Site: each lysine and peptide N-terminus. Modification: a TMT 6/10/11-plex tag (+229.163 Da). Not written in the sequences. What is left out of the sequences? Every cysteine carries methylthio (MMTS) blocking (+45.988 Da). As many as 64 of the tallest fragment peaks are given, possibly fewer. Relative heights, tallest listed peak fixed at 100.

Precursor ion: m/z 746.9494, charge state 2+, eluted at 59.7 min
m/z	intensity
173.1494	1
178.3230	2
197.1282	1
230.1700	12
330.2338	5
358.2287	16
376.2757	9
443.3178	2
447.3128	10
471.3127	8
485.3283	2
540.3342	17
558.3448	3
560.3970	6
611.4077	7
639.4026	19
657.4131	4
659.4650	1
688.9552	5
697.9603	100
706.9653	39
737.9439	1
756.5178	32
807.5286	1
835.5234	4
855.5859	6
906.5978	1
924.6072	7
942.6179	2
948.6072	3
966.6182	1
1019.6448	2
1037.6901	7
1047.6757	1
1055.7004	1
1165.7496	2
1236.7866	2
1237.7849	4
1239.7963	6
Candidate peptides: {"QLS[Phospho]VPVIAK": "very strong, 99%"}
Precursor mass error: +0.7 ppm; Share of listed intensity explained: 76%; Bonds covered: 8 of 8; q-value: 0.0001; Species: Mus musculus; Precursor neutral mass: 1491.884 Da
Matched peaks: 376.2757 y1, 447.3128 y2, 560.3970 y3, 659.4650 y4, 330.2338 y4^2, 756.5178 y5, 855.5859 y6, 358.2287 b1, 471.3127 b2, 924.6072 y7-H3PO4, 1037.6901 y8-H3PO4, 540.3342 b3-H3PO4, 639.4026 b4-H3PO4, 835.5234 b6-H3PO4, 948.6072 b7-H3PO4, 1019.6448 b8-H3PO4, 443.3178 a2, 697.9603 p-H3PO4^2, 737.9439 p-H2O^2, 197.1282 internal VP, 230.1700 whole tag

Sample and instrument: Taxon: Mus musculus. Experimental condition: strain: C57BL/6J; material: quadriceps muscle; extract: TiO2 phosphopeptide enrichment (acetyl-lysine flow-through); sex: male; mixed groups: young, aged, aged + Corylin, pooled reference. Protease for the digest: trypsin. Data acquired on Orbitrap Fusion Lumos.